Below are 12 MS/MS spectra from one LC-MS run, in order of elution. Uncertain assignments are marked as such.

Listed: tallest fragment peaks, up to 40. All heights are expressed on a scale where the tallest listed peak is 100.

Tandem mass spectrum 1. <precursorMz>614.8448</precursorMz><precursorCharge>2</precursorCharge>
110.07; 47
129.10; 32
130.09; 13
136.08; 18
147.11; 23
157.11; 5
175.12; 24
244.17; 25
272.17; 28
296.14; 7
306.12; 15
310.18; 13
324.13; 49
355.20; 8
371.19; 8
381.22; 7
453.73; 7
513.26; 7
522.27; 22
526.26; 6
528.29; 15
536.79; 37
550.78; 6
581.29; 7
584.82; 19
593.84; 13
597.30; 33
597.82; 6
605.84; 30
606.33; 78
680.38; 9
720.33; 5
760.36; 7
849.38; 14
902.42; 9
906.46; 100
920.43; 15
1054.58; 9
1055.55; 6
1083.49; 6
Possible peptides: no reliable match
Neutral mass: 1227.675 Da

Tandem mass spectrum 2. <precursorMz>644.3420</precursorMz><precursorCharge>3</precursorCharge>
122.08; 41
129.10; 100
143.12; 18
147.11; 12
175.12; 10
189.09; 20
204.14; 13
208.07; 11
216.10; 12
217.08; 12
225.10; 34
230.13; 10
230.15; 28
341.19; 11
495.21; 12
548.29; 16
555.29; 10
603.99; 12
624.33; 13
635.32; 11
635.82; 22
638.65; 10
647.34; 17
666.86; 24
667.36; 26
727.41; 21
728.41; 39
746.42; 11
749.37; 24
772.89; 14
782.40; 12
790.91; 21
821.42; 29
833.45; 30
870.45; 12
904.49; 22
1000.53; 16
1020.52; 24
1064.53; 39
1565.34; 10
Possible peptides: no reliable match
Neutral mass: 1930.004 Da

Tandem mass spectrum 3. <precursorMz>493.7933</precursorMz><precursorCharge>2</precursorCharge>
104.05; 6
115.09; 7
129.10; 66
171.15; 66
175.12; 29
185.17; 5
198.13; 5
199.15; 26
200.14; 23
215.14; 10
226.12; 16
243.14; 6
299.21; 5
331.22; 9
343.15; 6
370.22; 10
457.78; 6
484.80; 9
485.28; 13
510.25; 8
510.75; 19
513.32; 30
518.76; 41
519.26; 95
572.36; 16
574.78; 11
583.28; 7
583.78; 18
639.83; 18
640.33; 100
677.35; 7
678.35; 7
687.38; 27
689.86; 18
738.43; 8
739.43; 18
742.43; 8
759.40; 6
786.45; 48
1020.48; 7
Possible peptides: unassigned
Neutral mass: 985.572 Da

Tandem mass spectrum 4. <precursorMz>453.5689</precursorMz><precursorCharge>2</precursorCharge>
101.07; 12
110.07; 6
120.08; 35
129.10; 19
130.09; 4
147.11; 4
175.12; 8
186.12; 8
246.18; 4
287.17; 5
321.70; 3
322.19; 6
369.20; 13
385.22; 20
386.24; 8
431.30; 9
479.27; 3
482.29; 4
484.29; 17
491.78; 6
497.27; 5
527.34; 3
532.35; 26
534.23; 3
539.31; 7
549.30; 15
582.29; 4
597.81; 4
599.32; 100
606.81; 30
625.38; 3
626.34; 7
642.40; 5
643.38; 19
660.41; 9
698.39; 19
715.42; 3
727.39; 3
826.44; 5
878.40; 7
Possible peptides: unassigned
Neutral mass: 905.123 Da
A peptide near this m/z would explain some peaks: RIDVDVQTGKVK, charge 3, m/z 453.27; its peaks: y1 147.11, y2 246.18, b3 385.22, y4 431.30, b4 484.29, y5 532.35, b5 599.32, y6 660.41, b6 698.39, b7 826.44

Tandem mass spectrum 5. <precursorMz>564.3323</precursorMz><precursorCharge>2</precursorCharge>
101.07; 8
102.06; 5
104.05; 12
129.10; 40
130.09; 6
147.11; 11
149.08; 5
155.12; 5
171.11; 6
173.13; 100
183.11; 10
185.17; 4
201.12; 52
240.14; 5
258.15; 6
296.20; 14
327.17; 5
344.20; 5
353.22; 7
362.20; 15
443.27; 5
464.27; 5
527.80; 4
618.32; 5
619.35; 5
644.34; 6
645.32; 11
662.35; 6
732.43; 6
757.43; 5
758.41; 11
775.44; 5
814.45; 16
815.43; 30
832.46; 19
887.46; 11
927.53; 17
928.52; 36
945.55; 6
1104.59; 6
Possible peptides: not identified
Neutral mass: 1126.650 Da

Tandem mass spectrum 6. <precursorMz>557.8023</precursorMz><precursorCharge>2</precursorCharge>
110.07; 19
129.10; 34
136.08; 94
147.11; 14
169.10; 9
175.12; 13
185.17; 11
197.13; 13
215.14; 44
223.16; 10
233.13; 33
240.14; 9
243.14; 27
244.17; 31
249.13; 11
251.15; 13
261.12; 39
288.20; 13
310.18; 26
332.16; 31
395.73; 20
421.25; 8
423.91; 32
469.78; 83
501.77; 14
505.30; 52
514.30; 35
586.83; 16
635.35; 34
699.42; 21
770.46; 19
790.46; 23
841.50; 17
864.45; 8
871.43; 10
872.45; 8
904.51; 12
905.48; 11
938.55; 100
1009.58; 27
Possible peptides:
1. HLTFSLGDPK 0.50
Neutral mass: 1113.590 Da
Peak identities:
mz,ion
147.11,y1
244.17,y2
864.45,y8
251.15,b2
871.43,b8
129.10,y1-H2O
223.16,a2
110.07,H immonium

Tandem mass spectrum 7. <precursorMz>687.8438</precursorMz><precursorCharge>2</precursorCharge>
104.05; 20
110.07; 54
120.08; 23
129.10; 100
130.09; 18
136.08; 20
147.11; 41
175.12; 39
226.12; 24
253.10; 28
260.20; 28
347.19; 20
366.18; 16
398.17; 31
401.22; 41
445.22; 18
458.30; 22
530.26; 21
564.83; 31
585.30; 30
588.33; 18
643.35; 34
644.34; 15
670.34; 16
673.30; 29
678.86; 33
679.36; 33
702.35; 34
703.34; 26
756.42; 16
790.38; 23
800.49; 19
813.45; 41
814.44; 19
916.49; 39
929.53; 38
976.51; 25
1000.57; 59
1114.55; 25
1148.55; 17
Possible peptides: no peptide assigned
Neutral mass: 1373.673 Da
A peptide near this m/z would explain some peaks: MNKAELVAAVAEK, charge 2, m/z 687.38; its peaks: y1 147.11, y3 347.19, b4 445.22, y6 588.33, y8 800.49, y9 929.53, y10 1000.57

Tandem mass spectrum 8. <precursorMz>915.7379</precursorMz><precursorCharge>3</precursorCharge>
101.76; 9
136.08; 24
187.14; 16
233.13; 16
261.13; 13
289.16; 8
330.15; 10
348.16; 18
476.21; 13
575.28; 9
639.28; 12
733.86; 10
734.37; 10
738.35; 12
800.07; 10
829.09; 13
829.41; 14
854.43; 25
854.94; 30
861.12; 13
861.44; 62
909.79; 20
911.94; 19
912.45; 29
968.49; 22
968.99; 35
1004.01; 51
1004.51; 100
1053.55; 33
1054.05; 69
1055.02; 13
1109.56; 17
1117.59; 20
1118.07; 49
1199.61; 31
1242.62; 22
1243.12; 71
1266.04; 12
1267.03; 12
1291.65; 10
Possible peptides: unassigned
Neutral mass: 2744.192 Da

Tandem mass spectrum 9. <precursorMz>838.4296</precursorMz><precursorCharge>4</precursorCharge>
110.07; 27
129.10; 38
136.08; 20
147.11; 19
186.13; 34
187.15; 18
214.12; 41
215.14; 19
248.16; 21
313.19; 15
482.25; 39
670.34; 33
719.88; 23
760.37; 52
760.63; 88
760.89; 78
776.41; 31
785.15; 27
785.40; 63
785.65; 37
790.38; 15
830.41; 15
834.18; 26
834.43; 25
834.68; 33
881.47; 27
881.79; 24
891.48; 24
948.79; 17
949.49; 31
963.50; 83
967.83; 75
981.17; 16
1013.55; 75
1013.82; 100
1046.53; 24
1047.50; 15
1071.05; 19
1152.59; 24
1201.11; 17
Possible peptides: no confident match
Neutral mass: 3349.689 Da

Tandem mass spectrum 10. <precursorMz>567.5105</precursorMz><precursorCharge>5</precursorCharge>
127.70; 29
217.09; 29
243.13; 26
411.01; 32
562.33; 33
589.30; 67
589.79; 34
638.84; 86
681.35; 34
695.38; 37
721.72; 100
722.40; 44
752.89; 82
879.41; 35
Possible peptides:
1. IESEQLVKLM(+15.99)SLGLSEKEAEETILK 0.60
Neutral mass: 2832.516 Da
Peak identities:
mz,ion
638.84,y11++
695.38,y12++
243.13,b2

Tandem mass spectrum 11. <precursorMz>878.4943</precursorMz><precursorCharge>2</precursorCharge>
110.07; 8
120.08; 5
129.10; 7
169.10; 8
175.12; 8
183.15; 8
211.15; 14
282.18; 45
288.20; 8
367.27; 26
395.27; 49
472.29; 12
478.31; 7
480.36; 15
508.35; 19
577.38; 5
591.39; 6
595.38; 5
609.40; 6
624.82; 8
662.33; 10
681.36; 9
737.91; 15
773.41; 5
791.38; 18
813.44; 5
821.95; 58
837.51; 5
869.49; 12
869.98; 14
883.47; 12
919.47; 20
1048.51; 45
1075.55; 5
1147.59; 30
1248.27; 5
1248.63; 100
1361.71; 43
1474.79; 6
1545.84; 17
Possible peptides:
1. LPAGAWVLVK(+42.01)GSRGM(+15.99)R 0.55
Neutral mass: 1754.974 Da
Peak identities:
mz,ion
175.12,y1
1474.79,y13
737.91,y13++
1545.84,y14
821.95,y15++
211.15,b2
282.18,b3
813.44,y15-NH3++
183.15,a2
869.49,precursor-H2O++
869.98,precursor-NH3++

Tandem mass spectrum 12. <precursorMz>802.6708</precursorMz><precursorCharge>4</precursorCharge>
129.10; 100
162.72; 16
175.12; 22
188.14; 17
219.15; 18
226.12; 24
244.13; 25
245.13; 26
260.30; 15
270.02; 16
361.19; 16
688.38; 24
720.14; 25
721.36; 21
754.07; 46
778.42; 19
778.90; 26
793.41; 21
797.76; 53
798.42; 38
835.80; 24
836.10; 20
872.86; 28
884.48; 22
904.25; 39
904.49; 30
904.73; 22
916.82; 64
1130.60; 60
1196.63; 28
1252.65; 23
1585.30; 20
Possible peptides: unassigned
Neutral mass: 3206.654 Da

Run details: Origin (species): Acididesulfobacillus acetoxydans. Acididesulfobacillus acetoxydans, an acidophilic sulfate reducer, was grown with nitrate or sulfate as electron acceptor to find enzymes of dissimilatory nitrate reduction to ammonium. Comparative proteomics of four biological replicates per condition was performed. Sample conditions: strain: DSM 29876; material: cells; medium: anoxic basal medium with glycerol and yeast extract; time: mid-exponential phase; treatment: nitrate as electron acceptor (20 mM nitrate). Protease used: trypsin. Precursors were fragmented using HCD; instrument: Orbitrap Exploris 480.